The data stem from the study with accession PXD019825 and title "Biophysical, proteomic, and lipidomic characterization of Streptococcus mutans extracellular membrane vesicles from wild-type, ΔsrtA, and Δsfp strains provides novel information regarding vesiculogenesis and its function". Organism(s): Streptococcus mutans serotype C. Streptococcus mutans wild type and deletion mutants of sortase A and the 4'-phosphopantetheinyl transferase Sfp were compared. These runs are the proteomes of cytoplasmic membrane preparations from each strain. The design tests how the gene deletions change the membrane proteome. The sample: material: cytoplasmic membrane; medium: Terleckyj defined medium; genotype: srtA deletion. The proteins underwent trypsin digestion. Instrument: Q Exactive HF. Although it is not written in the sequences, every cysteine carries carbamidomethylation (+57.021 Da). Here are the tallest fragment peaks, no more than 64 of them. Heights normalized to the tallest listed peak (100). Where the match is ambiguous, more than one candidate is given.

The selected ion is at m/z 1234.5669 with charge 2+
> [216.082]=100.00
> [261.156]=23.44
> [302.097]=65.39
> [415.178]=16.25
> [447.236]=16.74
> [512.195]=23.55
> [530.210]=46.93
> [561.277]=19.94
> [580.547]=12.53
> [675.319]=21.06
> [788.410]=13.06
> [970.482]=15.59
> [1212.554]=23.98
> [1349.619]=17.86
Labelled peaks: y2 +NK (261.16), y3 +W (447.24), y4 +N (561.28), y5 +N (675.32), y6 +L (788.41), y10 (1349.62), b3 +N(deam)GE (302.10), b4 +I (415.18), b5 +D (530.21), b5-H2O (512.20)
Candidate: N(deam)GEIDINSFQHYNFLNNWNK
Match probability: 90%
Theoretical neutral mass: 2467.1193 Da; Matched intensity: 63%; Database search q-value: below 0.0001; Measured neutral mass: 2467.119 Da